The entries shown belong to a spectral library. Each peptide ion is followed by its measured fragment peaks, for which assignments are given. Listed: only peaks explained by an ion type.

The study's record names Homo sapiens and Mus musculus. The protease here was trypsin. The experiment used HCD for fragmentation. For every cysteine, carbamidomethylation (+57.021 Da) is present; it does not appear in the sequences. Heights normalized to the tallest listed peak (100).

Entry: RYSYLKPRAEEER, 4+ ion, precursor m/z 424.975
129.114	7	a1
136.075	43	Y immonium
175.119	19	y1
304.162	16	y2
407.205	24	b3
420.717	8	p-NH3^4+
435.212	8	y7-NH3^2+
443.722	100	y7^2+
507.770	40	y8^2+
564.309	27	y9^2+
570.266	23	b4
655.354	22	a5
683.348	11	b5
Conf.: 0.99

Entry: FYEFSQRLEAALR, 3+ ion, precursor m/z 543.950
120.081	100	F immonium
136.076	43	Y immonium
157.134	3	internal AL-CO
175.119	17	y1
185.128	3	internal AL
283.144	35	a2
311.139	8	b2
430.275	6	y4
522.303	12	y9^2+
595.835	46	y10^2+
651.356	10	y11-H2O^2+
660.355	96	y11^2+
663.314	3	b11-NH3^2+
672.406	4	y6
741.890	49	y12^2+
Conf.: 0.99

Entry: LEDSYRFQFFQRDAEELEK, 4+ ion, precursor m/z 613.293
120.081	10	F immonium
129.102	24	y1-H2O
130.086	21	y1-NH3
136.076	5	Y immonium
147.113	36	y1
215.139	56	a2
243.134	25	b2
258.145	14	y2-H2O
276.156	11	y2
358.161	2	b3
389.239	6	y3
518.280	3	y4
632.810	2	y10^2+
669.332	5	y15^3+
698.341	28	y16^3+
706.345	2	y11^2+
718.356	2	y6
736.683	100	y17^3+
770.372	2	y12^2+
779.699	89	y18^3+
843.908	4	y13^2+
913.444	2	y14-NH3^2+
966.942	16	b15^2+
972.452	2	y8-NH3
1022.461	4	b8-NH3
1031.471	37	b16^2+
1095.996	20	y17-NH3^2+
Conf.: 0.99

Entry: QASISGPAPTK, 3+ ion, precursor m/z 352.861
129.102	100	y1-H2O
130.086	47	y1-NH3
147.113	84	y1
200.103	4	b2
248.160	8	y2
257.156	11	y5^2+
269.126	4	b3-H2O
327.203	4	y3-H2O
345.212	25	y3
382.206	3	b4-H2O
416.248	8	y4
513.302	5	y5
526.261	6	b6-H2O
570.325	4	y6
Conf.: 0.99